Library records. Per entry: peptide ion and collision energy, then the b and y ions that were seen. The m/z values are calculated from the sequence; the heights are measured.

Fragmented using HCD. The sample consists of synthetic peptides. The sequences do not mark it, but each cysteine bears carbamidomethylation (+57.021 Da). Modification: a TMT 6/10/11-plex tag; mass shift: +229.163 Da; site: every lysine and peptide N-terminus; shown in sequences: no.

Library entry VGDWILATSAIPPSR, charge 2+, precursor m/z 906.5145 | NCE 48
175.1190 → 270 "y1"
262.1510 → 20 "y2"
329.2386 → 140 "b1"
359.2037 → 70 "y3"
386.2601 → 90 "b2"
456.2565 → 410 "y4"
501.2870 → 999 "b3"
569.3406 → 40 "y5"
640.3777 → 20 "y6"
687.3663 → 370 "b4"
727.4097 → 40 "y7"
800.4504 → 300 "b5"
828.4574 → 20 "y8"
899.4945 → 20 "y9"
913.5345 → 90 "b6"
984.5716 → 40 "b7"
1012.5786 → 20 "y10"
1085.6193 → 20 "b8"
1311.7419 → 20 "y12"

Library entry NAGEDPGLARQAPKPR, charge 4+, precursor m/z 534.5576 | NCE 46
175.1190 → 110 "y1"
272.1717 → 80 "y2"
344.2131 → 240 "b1"
363.7448 → 50 "y4++"
399.2634 → 30 "y5++"
415.2502 → 150 "b2"
422.6050 → 20 "y9+++"
463.2927 → 30 "y6++"
472.2717 → 180 "b3"
473.9630 → 999 "y11+++"
574.3267 → 40 "y14+++"
601.3143 → 180 "b4"
661.9146 → 110 "y10++"
710.4409 → 280 "y11++"
716.3412 → 569 "b5"
726.4824 → 50 "y4"
797.5195 → 20 "y5"
870.4155 → 20 "b7"
925.5781 → 20 "y6"

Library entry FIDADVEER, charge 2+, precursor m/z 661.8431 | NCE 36
175.1190 → 519 "y1"
304.1616 → 669 "y2"
377.2386 → 330 "b1"
433.2041 → 40 "y3"
490.3227 → 130 "b2"
532.2725 → 689 "y4"
605.3496 → 470 "b3"
647.2995 → 40 "y5"
676.3867 → 100 "b4"
718.3366 → 509 "y6"
791.4137 → 999 "b5"
833.3635 → 130 "y7"
890.4821 → 210 "b6"
946.4476 → 170 "y8"
1019.5247 → 240 "b7"
1148.5673 → 120 "b8"

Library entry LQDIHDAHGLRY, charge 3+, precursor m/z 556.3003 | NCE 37
182.0812 → 30 "y1"
323.1770 → 50 "y5++"
338.1823 → 10 "y2"
343.2543 → 60 "b1"
358.6956 → 10 "y6++"
416.2090 → 10 "y7++"
418.7450 → 40 "b5++"
451.2664 → 20 "y3"
471.3128 → 90 "b2"
476.2585 → 140 "b6++"
484.7385 → 100 "y8++"
508.2878 → 170 "y4"
511.7770 → 20 "b7++"
541.2805 → 20 "y9++"
580.3065 → 10 "b8++"
586.3398 → 999 "b3"
608.8173 → 20 "b9++"
645.3467 → 180 "y5"
665.3593 → 10 "b10++"
699.4238 → 300 "b4"
716.3839 → 300 "y6"
831.4108 → 340 "y7"
836.4828 → 20 "b5"
951.5097 → 70 "b6"
968.4697 → 80 "y8"
1022.5468 → 30 "b7"
1081.5537 → 10 "y9"

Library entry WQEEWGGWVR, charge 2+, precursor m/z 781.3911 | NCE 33
175.1190 → 999 "y1"
274.1874 → 90 "y2"
416.2495 → 639 "b1"
517.2881 → 90 "y4"
544.3081 → 330 "b2"
574.3096 → 220 "y5"
673.3507 → 410 "b3"
760.3889 → 849 "y6"
802.3933 → 809 "b4"
889.4315 → 330 "y7"
988.4726 → 190 "b5"
1018.4741 → 230 "y8"
1045.4940 → 130 "b6"
1102.5155 → 430 "b7"
1146.5327 → 380 "y9"
1288.5948 → 200 "b8"

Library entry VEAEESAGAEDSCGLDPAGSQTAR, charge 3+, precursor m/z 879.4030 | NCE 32
175.1190 → 60 "y1"
246.1561 → 20 "y2"
329.2386 → 30 "b1"
347.2037 → 40 "y3"
394.2054 → 130 "y8++"
458.2812 → 40 "b2"
475.2623 → 40 "y4"
529.3184 → 40 "b3"
562.2944 → 50 "y5"
619.3158 → 130 "y6"
658.3609 → 80 "b4"
690.3529 → 60 "y7"
787.4035 → 999 "y8"
874.4355 → 150 "b6"
902.4326 → 260 "y9"
945.4727 → 170 "b7"
1002.4941 → 140 "b8"
1015.5167 → 40 "y10"
1072.5382 → 170 "y11"
1073.5312 → 220 "b9"
1202.5739 → 110 "b10"
1232.5688 → 60 "y12"
1317.6008 → 90 "b11"
1319.6008 → 40 "y13"
1404.6328 → 40 "b12"
1434.6278 → 40 "y14"
1564.6635 → 20 "b13"
1621.6849 → 10 "b14"
1849.7959 → 20 "y19"

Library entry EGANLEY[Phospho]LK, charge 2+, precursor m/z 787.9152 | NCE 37
359.2128 → 539 "b1"
376.2757 → 999 "y1"
416.2343 → 330 "b2"
487.2714 → 360 "b3"
489.3598 → 320 "y2"
601.3143 → 649 "b4"
714.3984 → 350 "b5"
732.3895 → 290 "y3"
843.4410 → 669 "b6"
861.4321 → 100 "y4"
974.5161 → 170 "y5"
1086.4706 → 210 "b7"
1088.5591 → 100 "y6"
1159.5962 → 50 "y7"
1199.5547 → 150 "b8"
1216.6177 → 210 "y8"

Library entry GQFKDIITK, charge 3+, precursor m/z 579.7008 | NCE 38
287.1917 → 63 "b1"
376.2757 → 177 "y1"
415.2502 → 63 "b2"
460.2919 → 76 "b4++"
477.3234 → 316 "y2"
517.8054 → 999 "b5++"
562.3187 → 38 "b3"
574.3474 → 316 "b6++"
588.3918 → 51 "y6++"
590.4075 → 240 "y3"
630.8895 → 240 "b7++"
661.9260 → 89 "y7++"
681.4133 → 63 "b8++"
703.4915 → 253 "y4"
725.9553 → 38 "y8++"
818.5185 → 101 "y5"
1034.6035 → 25 "b5"
1147.6876 → 25 "b6"
1260.7716 → 25 "b7"

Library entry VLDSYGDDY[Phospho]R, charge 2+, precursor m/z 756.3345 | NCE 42
175.1190 → 230 "y1"
329.2386 → 340 "b1"
418.1486 → 999 "y2"
442.3227 → 100 "b2"
533.1755 → 220 "y3"
557.3496 → 350 "b3"
644.3817 → 150 "b4"
648.2025 → 20 "y4"
705.2239 → 30 "y5"
807.4450 → 30 "b5"
864.4664 → 20 "b6"
868.2873 → 30 "y6"
955.3193 → 140 "y7"
979.4934 → 50 "b7"
1070.3463 → 20 "y8"
1094.5204 → 60 "b8"
1183.4303 → 20 "y9"

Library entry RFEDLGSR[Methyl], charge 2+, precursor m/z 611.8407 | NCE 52
189.1346 → 999 "y1"
276.1666 → 110 "y2"
333.1881 → 160 "y3"
386.2713 → 80 "b1"
389.2083 → 400 "b4++"
446.2722 → 959 "y4"
561.2991 → 80 "y5"
662.3823 → 70 "b3"
777.4092 → 140 "b4"
837.4101 → 50 "y7"